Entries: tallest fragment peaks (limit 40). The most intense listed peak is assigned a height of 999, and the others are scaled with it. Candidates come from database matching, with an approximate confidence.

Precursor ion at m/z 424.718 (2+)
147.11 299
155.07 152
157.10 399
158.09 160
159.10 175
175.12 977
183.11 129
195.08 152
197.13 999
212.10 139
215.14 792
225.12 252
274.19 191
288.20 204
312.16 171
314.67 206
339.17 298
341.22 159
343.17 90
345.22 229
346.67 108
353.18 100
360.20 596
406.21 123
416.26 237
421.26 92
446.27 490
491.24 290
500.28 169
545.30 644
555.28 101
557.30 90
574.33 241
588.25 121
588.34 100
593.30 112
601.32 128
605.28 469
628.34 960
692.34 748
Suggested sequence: GVM[Oxidation]EQLR (0.99)
Modified residues: oxidation on M3
Elemental formula: C34H61N11O12S
Explained intensity: 38%
Bond coverage: 5 of 6
Order taken from the database: G1-V2
Fragment assignments: y1 at 175.12, y2 at 288.20, y3 at 416.26, y4 at 545.30, y5 at 692.34, y5++ at 346.67, b2 at 157.10, y1-NH3 at 158.09, y5-CH4SO at 628.34, y5-CH4SO++ at 314.67

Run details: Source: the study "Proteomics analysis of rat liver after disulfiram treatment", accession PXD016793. Origin (species): Rattus norvegicus. The digestion used trypsin. How were the spectra acquired? On Q Exactive, using HCD.